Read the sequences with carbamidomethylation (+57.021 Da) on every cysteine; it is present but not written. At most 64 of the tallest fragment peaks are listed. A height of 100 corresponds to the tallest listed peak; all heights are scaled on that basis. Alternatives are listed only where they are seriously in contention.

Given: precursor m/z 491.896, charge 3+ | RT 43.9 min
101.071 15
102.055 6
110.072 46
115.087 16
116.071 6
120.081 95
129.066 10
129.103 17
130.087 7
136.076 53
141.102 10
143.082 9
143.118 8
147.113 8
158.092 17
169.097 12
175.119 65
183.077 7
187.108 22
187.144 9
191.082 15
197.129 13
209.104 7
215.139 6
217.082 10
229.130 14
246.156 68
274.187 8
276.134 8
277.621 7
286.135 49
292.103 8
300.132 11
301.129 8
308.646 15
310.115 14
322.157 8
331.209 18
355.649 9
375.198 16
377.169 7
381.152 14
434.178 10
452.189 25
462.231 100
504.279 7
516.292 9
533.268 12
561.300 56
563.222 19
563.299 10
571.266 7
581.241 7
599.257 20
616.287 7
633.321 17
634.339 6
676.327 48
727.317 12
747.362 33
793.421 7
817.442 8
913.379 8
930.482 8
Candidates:
1. GN[+0.9840]HAAFQADVSEAR, 0.99
Cleavages seen: 11 of 13; From protein: (3R)-3-hydroxyacyl-CoA dehydrogenase (HSD17B8, Q92506); Protein positions: 67-80; Organism: Homo sapiens; Measured neutral mass: 1472.666 Da
Ions assigned: y4 at 462.231, imm F at 120.081, y2 at 246.156, y1 at 175.119, y5 at 561.300, y6 at 676.327, imm H at 110.072, y7 at 747.362, b5 at 452.189, internal-VS at 187.108, b6 at 599.257, y1-NH3 at 158.092, internal-AA-CO at 115.087, y3 at 375.198, imm Q at 101.071, b4^2 at 191.082, b4 at 381.152, y2-NH3 at 229.130, b3 at 310.115, b7 at 727.317, internal-VS-H2O at 169.097, b6^2 at 300.132, internal-SE at 217.082, b5-H2O at 434.178, internal-AA at 143.082, b7-NH3^2 at 355.649, internal-FQ at 276.134, b9 at 913.379, b3-H2O at 292.103, b6-H2O at 581.241, a6 at 571.266, internal-HA at 209.104, imm E at 102.055

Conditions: Organism: Homo sapiens. Sample conditions: method: Q Exactive, LC-MS/MS. Enzyme used for proteolysis: trypsin. Fragmentation: HCD.